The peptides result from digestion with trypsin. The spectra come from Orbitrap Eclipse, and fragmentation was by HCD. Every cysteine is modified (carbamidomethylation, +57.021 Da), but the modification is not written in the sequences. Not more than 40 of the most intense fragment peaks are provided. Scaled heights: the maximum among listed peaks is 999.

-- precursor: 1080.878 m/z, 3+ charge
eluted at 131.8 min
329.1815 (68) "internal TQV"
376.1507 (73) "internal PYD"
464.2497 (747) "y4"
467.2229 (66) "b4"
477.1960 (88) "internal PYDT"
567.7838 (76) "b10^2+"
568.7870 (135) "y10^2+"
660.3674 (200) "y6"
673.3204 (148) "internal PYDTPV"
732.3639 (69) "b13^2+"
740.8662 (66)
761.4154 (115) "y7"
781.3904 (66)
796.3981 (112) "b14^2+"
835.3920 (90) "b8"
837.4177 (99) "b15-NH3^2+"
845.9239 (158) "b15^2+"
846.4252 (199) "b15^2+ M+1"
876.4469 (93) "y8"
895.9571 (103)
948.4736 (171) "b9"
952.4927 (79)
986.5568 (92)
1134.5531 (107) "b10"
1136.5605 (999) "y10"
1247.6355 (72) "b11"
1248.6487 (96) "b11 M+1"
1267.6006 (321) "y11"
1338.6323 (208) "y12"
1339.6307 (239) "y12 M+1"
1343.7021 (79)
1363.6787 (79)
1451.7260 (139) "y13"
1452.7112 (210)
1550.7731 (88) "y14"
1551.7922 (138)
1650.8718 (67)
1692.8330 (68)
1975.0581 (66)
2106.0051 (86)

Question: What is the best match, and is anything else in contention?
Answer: VEHTPDGVLWLDTQVVLAMPYDTPVPGYK [0.99]

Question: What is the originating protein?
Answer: Alpha-1,4 glucan phosphorylase (Pygb, A0A3L7HE11), residues 207 to 235 (other genes whose proteins hold it: 1).

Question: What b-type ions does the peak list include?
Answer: b4, b8, b9, b10, b11, b13, b14 and b15.